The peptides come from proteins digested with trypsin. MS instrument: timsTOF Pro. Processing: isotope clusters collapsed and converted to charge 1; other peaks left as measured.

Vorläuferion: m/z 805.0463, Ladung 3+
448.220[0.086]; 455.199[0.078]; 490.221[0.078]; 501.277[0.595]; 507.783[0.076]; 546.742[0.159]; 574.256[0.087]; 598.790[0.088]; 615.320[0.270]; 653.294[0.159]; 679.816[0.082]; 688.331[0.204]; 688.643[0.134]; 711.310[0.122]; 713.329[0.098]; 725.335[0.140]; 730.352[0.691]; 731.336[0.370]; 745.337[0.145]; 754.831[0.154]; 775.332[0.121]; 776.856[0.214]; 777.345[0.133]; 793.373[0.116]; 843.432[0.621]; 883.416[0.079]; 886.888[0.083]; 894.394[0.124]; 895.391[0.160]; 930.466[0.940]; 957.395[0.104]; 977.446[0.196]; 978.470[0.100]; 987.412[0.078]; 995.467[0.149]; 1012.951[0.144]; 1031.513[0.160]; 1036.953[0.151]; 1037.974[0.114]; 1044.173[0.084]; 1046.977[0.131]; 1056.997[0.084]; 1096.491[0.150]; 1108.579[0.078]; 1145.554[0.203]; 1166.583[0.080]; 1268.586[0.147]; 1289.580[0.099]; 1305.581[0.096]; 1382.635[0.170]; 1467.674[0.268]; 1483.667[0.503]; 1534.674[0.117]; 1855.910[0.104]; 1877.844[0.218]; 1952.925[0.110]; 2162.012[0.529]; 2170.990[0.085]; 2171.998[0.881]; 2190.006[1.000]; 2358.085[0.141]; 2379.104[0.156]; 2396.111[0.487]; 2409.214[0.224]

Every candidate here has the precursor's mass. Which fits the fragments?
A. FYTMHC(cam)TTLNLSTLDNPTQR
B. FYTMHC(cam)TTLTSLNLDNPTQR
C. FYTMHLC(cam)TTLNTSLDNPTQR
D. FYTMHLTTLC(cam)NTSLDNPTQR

FYTMHLTTLC(cam)NTSLDNPTQR, listed as D. Per candidate, the matched b and y ions number 6 for A, 4 for B, 11 for C and 14 for D.

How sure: 0.99
Assigned peaks: 501.277 y4 | 615.320 y5 | 730.352 y6 | 843.432 y7 | 930.466 y8 | 1031.513 y9 | 1145.554 y10 | 1305.581 y11 | 653.294 y11++ | 793.373 b6 | 995.467 b8 | 1268.586 b10 | 1382.635 b11 | 1483.667 b12 | 713.329 y6-NH3 | 977.446 b8-H2O | 776.856 b13-H2O++ | 777.345 b13-NH3++ | 1046.977 b18-H2O++